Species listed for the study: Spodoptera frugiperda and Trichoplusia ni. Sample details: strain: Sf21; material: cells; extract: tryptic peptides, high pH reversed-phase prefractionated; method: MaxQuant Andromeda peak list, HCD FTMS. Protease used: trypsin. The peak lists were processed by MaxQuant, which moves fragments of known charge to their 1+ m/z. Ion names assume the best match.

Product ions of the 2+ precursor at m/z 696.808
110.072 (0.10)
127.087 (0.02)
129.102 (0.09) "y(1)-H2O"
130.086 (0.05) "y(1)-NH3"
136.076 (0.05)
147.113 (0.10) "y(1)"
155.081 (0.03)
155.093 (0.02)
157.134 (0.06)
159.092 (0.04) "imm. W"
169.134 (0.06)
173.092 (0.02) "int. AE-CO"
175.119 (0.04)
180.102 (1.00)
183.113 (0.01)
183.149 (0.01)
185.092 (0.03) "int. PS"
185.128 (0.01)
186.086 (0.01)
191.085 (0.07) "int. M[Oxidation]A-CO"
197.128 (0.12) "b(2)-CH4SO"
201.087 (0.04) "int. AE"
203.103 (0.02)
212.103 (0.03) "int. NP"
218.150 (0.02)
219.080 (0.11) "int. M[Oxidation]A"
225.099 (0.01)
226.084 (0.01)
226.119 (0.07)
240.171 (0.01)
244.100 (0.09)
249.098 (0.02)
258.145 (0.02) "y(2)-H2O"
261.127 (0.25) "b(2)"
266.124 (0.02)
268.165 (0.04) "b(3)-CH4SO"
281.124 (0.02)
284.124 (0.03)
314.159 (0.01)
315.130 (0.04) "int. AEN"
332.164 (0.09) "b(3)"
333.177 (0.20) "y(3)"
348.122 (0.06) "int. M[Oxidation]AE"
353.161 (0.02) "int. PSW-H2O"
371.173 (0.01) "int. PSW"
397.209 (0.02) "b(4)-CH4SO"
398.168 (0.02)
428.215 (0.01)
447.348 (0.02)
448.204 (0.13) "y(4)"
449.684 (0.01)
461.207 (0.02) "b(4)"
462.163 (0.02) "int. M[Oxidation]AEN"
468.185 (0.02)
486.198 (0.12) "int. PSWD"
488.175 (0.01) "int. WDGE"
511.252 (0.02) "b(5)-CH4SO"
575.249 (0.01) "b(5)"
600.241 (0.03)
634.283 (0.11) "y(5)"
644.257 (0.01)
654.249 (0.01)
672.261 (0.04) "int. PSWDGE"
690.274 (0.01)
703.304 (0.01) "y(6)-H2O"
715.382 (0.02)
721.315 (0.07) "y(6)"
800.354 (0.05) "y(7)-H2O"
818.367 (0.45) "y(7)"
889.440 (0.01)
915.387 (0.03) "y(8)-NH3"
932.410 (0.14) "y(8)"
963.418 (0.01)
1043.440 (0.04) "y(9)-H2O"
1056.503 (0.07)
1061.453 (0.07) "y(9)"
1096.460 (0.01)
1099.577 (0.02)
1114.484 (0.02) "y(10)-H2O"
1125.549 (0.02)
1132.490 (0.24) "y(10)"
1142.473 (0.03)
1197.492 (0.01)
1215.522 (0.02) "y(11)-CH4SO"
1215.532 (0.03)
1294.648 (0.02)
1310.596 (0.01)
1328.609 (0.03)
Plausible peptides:
- IM[Oxidation]AENPSWDGEK: near certain, 99%
Elemental formula: C59H89N15O22S
Intensity explained: 58%
Bonds covered: 9 of 11
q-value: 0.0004